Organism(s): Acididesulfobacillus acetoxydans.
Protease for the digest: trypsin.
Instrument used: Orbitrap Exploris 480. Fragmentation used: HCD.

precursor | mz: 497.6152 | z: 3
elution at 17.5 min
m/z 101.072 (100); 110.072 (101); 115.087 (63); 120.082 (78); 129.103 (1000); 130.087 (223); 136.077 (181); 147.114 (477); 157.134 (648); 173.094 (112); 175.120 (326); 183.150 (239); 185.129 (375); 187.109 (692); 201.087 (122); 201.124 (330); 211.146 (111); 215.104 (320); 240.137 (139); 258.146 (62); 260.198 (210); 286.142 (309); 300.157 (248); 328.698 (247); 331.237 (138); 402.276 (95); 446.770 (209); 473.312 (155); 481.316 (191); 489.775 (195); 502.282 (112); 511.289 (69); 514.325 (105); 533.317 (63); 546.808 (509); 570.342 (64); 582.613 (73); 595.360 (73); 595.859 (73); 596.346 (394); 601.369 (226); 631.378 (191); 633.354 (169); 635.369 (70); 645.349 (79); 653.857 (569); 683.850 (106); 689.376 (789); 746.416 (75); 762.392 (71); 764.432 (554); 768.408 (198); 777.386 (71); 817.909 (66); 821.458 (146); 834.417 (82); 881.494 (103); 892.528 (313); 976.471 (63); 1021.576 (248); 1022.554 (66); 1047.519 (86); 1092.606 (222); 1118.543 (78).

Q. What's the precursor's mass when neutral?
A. The calculation (m/z − 1.00728) × 3 returns 1489.824 Da.

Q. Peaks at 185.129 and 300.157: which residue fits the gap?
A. Here the gap is 115.028, a match for aspartate (D) with its residue mass of 115.027.

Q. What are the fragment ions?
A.
m/z 147.114: y1
m/z 260.198: y2
m/z 331.237: y3
m/z 402.276: y4
m/z 473.312: y5
m/z 601.369: y6
m/z 764.432: y7
m/z 892.528: y8
m/z 446.770: y8++
m/z 1021.576: y9
m/z 511.289: y9++
m/z 1092.606: y10
m/z 546.808: y10++
m/z 596.346: y11++
m/z 653.857: y12++
m/z 689.376: y13++
m/z 185.129: b2
m/z 300.157: b3
m/z 129.103: y1-H2O
m/z 130.087: y1-NH3
m/z 502.282: y9-H2O++
m/z 645.349: y12-NH3++
m/z 157.134: a2
m/z 173.094: internal AE-CO
m/z 187.109: internal DV-CO
m/z 201.087: internal AE
m/z 215.104: internal DV
m/z 240.137: internal EK-H2O
m/z 258.146: internal EK
m/z 286.142: internal ADV
m/z 101.072: imm(Q)
m/z 136.077: imm(Y)

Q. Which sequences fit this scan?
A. IADVAEKYQAAALK 99%

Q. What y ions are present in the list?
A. y1, y2, y3, y4, y5, y6, y7, y8, y9, y10, y11, y12 and y13.

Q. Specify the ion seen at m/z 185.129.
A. The m/z 185.129 peak is b2, meaning the first 2 residues (IA), charge 1+.